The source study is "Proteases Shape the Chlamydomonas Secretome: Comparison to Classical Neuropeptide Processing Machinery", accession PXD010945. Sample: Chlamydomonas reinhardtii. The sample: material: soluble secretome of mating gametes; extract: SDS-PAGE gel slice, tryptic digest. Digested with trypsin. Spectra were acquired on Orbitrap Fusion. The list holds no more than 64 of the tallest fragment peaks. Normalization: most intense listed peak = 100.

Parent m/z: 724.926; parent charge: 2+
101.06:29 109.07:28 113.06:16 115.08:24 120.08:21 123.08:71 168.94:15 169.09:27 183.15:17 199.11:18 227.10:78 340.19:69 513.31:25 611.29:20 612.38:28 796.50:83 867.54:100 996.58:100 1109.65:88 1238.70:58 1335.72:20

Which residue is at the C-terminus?
R (arginine).

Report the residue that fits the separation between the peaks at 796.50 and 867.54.
The match is alanine (A): gap 71.04, residue mass 71.04.

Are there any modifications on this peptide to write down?
No.

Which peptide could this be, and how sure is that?
IPELEAALVALGPR - 99%

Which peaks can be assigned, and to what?
  513.31 y5
  612.38 y6 +V
  796.50 y8 +AL
  867.54 y9 +A
  996.58 y10 +E
  1109.65 y11 +L
  1238.70 y12 +E
  340.19 b3 +IPE
  183.15 a2
  199.11 int PE-CO
  227.10 int PE

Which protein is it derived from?
3-hydroxyisobutyryl-CoA hydrolase (CHLRE_06g278215v5, A8J8Y6), residues 211 to 224.